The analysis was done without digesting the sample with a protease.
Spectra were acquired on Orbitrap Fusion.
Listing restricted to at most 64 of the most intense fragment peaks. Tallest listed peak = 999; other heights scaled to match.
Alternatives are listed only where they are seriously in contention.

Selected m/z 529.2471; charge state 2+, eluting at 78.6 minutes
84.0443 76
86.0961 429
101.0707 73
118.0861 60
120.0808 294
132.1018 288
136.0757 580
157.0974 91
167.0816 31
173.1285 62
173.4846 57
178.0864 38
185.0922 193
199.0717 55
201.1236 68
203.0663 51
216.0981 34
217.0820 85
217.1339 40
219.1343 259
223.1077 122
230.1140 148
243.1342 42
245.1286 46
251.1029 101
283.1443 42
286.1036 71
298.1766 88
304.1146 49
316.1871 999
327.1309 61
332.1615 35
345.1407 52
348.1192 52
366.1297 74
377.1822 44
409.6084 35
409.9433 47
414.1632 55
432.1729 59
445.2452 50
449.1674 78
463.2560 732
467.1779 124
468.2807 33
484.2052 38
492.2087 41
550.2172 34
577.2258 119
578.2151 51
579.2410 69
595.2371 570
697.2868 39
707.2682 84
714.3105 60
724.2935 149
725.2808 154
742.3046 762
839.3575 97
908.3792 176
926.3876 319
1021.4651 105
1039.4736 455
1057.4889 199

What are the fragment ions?
132.1018  y1 +L
219.1343  y2 +S
316.1871  y3 +P
463.2560  y4 +F
251.1029  b2 +YS
366.1297  b3 +D
467.1779  b4 +T
595.2371  b5 +Q
742.3046  b6 +F
839.3575  b7 +P
926.3876  b8 +S
201.1236  y2-18
298.1766  y3-18
445.2452  y4-18
348.1192  b3-18
449.1674  b4-18
577.2258  b5-18
578.2151  b5-17
724.2935  b6-18
725.2808  b6-17
908.3792  b8-18
223.1077  a2
714.3105  a6
1057.4889  parent
157.0974  int PS-28
167.0816  int PS-18
185.0922  int PS
199.0717  int DT-18
203.0663  int SD
217.0820  int DT
217.1339  int FP-28
230.1140  int TQ
245.1286  int FP
286.1036  int SDT-18
304.1146  int SDT
327.1309  int DTQ-18
332.1615  int FPS
345.1407  int DTQ
377.1822  int TQF
432.1729  int SDTQ
492.2087  int DTQF
84.0443  imm(Q-17)
86.0961  imm(L/I)
101.0707  imm(Q)
120.0808  imm(F)
136.0757  imm(Y)

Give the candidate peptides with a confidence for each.
YSDTQFPSL [99%]

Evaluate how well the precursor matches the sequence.
The error is +3.1 ppm, given a calculated m/z of 529.2455.

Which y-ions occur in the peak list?
y1, y2, y3 and y4.

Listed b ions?
b2, b3, b4, b5, b6, b7 and b8.